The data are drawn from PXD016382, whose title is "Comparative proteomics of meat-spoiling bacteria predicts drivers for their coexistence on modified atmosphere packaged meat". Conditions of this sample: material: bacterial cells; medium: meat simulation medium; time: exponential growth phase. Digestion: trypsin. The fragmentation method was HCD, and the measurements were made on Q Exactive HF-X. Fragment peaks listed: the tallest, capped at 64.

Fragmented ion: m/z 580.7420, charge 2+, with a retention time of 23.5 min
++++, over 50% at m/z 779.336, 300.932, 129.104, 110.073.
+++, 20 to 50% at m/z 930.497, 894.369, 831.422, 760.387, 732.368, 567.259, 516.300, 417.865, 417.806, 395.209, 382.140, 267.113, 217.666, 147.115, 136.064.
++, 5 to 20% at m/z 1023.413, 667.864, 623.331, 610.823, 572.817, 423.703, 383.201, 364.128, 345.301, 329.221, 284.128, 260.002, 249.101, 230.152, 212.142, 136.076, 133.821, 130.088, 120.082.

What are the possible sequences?
HEDPN[Deamidated]GDYGR
Match probability: 0.98

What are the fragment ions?
110.073: imm(H)
136.076: imm(Y)
249.101: b(2)-H2O
267.113: b(2)
364.128: b(3)-H2O
382.140: b(3)
395.209: y(3)
567.259: y(5)
779.336: y(7)
894.369: y(8)
1023.413: y(9)

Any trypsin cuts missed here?
Missed sites: 0.

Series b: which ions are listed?
b2 and b3.

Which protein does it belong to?
LCP family protein (KII88_01235, A0AB35FXX9, Leuconostoc gelidum), residues 223 to 232 (shared; other genes: 2).

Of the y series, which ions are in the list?
y3, y5, y7, y8 and y9.